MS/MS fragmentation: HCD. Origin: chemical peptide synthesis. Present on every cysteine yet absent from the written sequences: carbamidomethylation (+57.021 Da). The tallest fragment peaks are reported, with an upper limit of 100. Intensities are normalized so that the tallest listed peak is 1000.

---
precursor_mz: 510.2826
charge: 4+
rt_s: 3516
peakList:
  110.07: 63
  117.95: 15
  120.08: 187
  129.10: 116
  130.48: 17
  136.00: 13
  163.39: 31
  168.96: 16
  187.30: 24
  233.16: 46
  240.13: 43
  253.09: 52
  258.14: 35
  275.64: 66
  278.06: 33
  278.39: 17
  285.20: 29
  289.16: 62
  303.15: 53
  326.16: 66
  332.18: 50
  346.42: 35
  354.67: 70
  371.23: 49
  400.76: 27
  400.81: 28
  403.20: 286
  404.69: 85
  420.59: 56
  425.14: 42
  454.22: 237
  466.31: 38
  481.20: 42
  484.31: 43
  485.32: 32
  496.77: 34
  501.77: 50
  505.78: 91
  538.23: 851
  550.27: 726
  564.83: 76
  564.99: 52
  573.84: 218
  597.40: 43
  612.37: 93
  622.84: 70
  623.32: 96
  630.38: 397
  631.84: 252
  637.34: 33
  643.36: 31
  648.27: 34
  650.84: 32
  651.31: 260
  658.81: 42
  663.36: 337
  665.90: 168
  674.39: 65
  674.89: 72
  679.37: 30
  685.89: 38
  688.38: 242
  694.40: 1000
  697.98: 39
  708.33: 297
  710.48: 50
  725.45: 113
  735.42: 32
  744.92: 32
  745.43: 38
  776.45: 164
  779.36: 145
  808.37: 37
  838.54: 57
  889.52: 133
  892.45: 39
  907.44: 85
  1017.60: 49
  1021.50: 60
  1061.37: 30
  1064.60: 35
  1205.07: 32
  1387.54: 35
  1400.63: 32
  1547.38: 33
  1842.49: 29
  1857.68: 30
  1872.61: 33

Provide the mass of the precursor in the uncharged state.
It is 2037.101 Da, since (m/z − 1.00728) × 4 gives that value.

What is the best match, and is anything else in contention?
HDLDGLGALEKLLLFNNR
Confidence in the match: 0.99

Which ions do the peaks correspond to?
694.40 is y_12(2+); 538.23 is b_5; 550.27 is y_4; 630.38 is y_10(2+); 663.36 is y_5; 708.33 is b_7; 403.20 is y_3; 651.31 is b_6; 631.84 is b_12(2+); 688.38 is b_13(2+); 573.84 is y_9(2+); 120.08 is immonium F; 665.90 is y_11(2+); 776.45 is y_6; 779.36 is b_8; 889.52 is y_7; 623.32 is b_12-NH3(2+); 505.78 is precursor-H2O(4+); 564.83 is y_9-H2O(2+); 354.67 is b_7(2+); 622.84 is b_12-H2O(2+); 326.16 is b_6(2+); 275.64 is y_4(2+); 110.07 is immonium H; 289.16 is y_2; 1021.50 is b_10; 420.59 is y_10(3+); 253.09 is b_2; 332.18 is y_5(2+); 484.31 is int(LEKL); 240.13 is int(EK-H2O); 481.20 is b_4; 892.45 is b_9; 745.43 is b_14(2+) M+1; 685.89 is y_12-NH3(2+); 258.14 is int(EK); 744.92 is b_14(2+); 679.37 is b_13-H2O(2+)

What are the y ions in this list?
y2, y3, y4, y5, y6, y7, y9, y10, y11 and y12.

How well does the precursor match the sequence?
Taking 510.2825 as the calculated m/z, the error equals +0.3 ppm.